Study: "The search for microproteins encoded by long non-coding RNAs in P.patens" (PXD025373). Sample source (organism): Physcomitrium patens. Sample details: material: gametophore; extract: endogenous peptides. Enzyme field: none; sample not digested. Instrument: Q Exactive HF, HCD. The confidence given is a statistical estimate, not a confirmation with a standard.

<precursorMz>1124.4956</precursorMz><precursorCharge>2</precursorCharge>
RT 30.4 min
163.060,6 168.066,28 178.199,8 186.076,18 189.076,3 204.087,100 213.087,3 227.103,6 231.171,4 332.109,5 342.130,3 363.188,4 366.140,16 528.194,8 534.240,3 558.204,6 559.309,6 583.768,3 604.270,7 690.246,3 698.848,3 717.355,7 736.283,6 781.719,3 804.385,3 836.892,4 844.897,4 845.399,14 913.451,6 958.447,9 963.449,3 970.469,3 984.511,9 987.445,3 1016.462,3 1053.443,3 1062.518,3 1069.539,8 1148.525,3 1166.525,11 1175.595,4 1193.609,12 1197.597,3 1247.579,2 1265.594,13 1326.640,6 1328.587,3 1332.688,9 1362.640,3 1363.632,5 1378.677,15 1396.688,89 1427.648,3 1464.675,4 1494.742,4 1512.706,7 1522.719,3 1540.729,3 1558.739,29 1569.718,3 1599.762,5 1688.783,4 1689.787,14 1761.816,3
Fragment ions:
y7	736.283
b10	913.451
b11 +G	970.469
b12 +V	1069.539
b14 +GA	1197.597
b15 +E	1326.640
b17 +GE	1512.706
b18 +G	1569.718
Interpretation: RQDVSGGGGVGVGAEGEGPSDMET
ID confidence: 90%
PTMs: none | Molecular formula: C88H142N28O39S | Calculated mass: 2246.9710 Da | Mass error: +2.5 ppm | Bond coverage: 7 of 23 | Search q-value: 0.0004 | Protein: Proteasome subunit alpha type (LOC112277382, A9SWP3) | Precursor neutral mass: 2246.977 Da | Residues the ladder does not order: R1-V10, G13-A14, G16-E17, P19-T24
Probable co-eluting peptide: SEDPEPQTSEETIDEPVKES (2+, m/z 1123.49): b3 332.109, y3 363.188, b5 558.204, y5 559.309, y15 1688.783